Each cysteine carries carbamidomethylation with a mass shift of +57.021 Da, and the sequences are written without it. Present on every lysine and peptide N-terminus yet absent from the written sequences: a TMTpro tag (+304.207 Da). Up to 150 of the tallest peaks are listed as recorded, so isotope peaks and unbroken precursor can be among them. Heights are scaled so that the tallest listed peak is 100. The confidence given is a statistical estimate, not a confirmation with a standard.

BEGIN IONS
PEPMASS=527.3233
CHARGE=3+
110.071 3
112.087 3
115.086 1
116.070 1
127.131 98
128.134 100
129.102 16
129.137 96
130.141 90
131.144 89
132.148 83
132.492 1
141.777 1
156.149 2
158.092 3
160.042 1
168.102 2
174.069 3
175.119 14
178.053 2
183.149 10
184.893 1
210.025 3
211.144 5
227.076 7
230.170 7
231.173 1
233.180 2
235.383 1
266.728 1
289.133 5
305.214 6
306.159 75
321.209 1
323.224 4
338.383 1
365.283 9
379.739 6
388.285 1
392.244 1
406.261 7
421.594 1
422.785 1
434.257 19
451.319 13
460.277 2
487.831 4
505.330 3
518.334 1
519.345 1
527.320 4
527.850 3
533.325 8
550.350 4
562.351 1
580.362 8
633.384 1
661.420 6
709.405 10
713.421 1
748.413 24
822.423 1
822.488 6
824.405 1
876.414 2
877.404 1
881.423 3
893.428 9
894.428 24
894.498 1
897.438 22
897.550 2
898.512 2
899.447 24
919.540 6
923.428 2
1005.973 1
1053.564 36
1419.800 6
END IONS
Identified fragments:
451.319 y1 +K
580.362 y2 +E
709.405 y3 +E
822.488 y4 +I
919.540 y5 +P
460.277 y5²⁺
562.351 b3 +ASV
661.420 b4 +V
527.320 prec³⁺
305.214 whole tag
127.131 reporter ion
128.134 reporter ion
129.137 reporter ion
130.141 reporter ion
131.144 reporter ion
132.148 reporter ion
Sequence: ASVVPIEEK [low, 40%]; else ASVVIPEEK [very low, 30%]
Two adjacent residues could be the other way round.
Observed mass: 1578.948 Da

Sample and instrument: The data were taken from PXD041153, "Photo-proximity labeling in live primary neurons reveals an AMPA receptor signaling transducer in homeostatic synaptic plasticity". The sample under study is from Rattus norvegicus. Conditions of this sample: material: primary neurons. Proteolytic enzyme: trypsin. Instrument used: Orbitrap Exploris 480. Charge deconvolution was applied to those fragments whose charge was readable.